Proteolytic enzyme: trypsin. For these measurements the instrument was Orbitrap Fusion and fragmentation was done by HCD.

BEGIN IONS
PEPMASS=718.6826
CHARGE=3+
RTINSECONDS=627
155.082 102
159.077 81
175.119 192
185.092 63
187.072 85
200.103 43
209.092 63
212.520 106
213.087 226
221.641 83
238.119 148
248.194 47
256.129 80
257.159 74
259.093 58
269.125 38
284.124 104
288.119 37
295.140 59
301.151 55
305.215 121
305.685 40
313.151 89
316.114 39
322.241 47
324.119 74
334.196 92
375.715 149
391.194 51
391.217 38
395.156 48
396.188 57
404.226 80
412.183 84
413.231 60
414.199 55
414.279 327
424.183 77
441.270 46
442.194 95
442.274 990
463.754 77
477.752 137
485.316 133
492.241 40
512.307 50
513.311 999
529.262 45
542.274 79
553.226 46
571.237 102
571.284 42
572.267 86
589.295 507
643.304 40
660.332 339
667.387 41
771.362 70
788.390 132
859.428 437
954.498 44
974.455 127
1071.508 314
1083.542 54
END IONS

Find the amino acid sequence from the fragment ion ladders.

The 3+ precursor ion, m/z 718.6826, has neutral mass 2153.026 Da.

Reading the y ions from the C-terminus, with water plus a proton (19.018) as the start:
y1 175.119: +156.101 = R
y3 391.194: +216.075 = a gap, perhaps D + T, or E + S
y4 492.241: +101.047 = T
y5 589.295: +97.054 = P
y6 660.332: +71.037 = A
y7 788.390: +128.058 = Q
y8 859.428: +71.038 = A
y9 974.455: +115.027 = D
y10 1071.508: +97.053 = P
What remains between the final y ion and the whole peptide (MH+)? 1082.53 = an open gap

The b series is read from the N-terminus and starts from a proton (1.007):
b1 442.274: +441.267 = H with the terminal +304.21
b2 513.311: +71.037 = A
b4 667.387: +154.076 = a gap, perhaps G + P
b? 954.498: +287.111 = a gap, perhaps T + W
b? 1083.542: +129.044 = E

Sequence with mass gaps: [+304.2071]-HA[154.076 Da][287.111 Da]EPDAQAPT[216.075 Da]R.

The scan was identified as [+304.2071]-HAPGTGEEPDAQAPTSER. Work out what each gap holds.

Gap 154.076 -> PG (154.074)
Gap 287.111 -> TGE (287.112)
Gap 216.075 -> SE (216.075)
The whole peptide comes to 2153.031 Da, against 2153.026 measured.

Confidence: 99%
Peak labels:
mz,ion
155.082,internal PG
159.077,internal GT
175.119,y1
185.092,internal PD-CO
187.072,internal GE
200.103,internal AQ
213.087,internal PD
221.641,b1^2+
238.119,internal PGT-H2O
256.129,internal PGT
257.159,b2^2+
259.093,internal EE
284.124,internal PDA
288.119,internal TGE
305.215,cleaved tag
305.685,b3^2+
313.151,internal PGTG
316.114,internal GEE
334.196,b4^2+
375.715,b5-H2O^2+
391.194,y3
404.226,b6-H2O^2+
412.183,internal PDAQ
413.231,b6^2+
414.279,a1
442.194,internal PGTGE
442.274,b1
477.752,b7^2+
485.316,a2
492.241,y4
513.311,b2
542.274,b8^2+
571.237,internal PGTGEE
571.284,y5-H2O
572.267,y5-NH3
589.295,y5
643.304,y6-NH3
660.332,y6
667.387,b4
771.362,y7-NH3
788.390,y7
859.428,y8
954.498,b7
974.455,y9
1071.508,y10
1083.542,b8